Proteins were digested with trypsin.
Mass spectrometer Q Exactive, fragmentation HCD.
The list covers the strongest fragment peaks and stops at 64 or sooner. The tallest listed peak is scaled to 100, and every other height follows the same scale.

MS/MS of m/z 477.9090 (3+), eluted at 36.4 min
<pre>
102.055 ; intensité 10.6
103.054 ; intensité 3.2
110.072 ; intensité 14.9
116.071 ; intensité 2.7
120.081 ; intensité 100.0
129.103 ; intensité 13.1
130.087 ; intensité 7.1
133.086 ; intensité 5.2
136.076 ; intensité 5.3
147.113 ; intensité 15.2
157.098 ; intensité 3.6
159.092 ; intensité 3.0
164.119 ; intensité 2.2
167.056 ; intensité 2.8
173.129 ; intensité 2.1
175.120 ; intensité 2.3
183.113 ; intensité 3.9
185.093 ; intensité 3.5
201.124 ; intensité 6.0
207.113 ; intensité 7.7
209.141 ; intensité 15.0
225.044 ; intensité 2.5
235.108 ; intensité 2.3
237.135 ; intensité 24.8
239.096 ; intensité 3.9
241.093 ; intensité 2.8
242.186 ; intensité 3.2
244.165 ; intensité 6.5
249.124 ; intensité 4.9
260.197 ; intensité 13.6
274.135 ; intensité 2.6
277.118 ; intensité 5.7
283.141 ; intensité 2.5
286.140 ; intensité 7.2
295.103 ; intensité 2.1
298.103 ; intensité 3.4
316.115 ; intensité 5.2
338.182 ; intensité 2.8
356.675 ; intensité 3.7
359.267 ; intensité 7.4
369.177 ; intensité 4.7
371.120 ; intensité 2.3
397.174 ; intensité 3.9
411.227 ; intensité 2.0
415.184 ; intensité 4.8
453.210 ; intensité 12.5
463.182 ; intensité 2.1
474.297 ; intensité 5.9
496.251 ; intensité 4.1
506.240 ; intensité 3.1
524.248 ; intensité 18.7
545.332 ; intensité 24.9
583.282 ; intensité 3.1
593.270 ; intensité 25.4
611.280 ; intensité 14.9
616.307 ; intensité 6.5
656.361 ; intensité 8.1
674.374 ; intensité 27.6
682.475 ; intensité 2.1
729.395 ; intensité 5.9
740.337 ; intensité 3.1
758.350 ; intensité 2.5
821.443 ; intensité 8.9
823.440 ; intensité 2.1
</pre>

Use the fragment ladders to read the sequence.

The neutral mass calculated from the precursor m/z 477.9090 and charge 3+ is 1430.705 Da.

The y ladder begins at 19.018 (water plus a proton) and is read from the C-terminus:
y1 147.113: +128.095 = K
y2 260.197: +113.084 = L/I
y3 359.267: +99.070 = V
y4 474.297: +115.030 = D
y5 545.332: +71.035 = A
y6 674.374: +129.042 = E
y7 821.443: +147.069 = F
The whole peptide (MH+) lies 610.27 above the last y ion, matching a gap that this step does not resolve

The b series goes from the N-terminus, and its starting value is a proton (1.007):
b2 237.135: +236.128 = a gap that fits H + V (order open)
b3 338.182: +101.047 = T
b4 453.210: +115.028 = D
b5 524.248: +71.038 = A
b6 611.280: +87.032 = S
b7 758.350: +147.070 = F

What the steps support is [236.128]TDASFEADVLK; they leave the rest open. L = Leu or Ile.

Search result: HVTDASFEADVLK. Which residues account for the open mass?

Gap 236.128 -> HV (236.127)
Whole peptide: calculated 1430.704 Da, measured 1430.705.

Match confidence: 0.99
Matched peaks: imm(E) 102.055; imm(H) 110.072; imm(F) 120.081; y1-H2O 129.103; y1-NH3 130.087; y1 147.113; VT-CO internal 173.129; VT-H2O internal 183.113; VT internal 201.124; SF-CO internal 207.113; a2 209.141; SF internal 235.108; b2 237.135; y2-H2O 242.186; FE-CO internal 249.124; y2 260.197; FE internal 277.118; ADV internal 286.140; EAD-H2O internal 298.103; EAD internal 316.115; b3 338.182; y3 359.267; y7++ 411.227; EADV internal 415.184; b4 453.210; FEAD internal 463.182; y4 474.297; a5 496.251; b5-H2O 506.240; b5 524.248; y5 545.332; a6 583.282; b6-H2O 593.270; b6 611.280; y6-H2O 656.361; y6 674.374; b7-H2O 740.337; b7 758.350; y7 821.443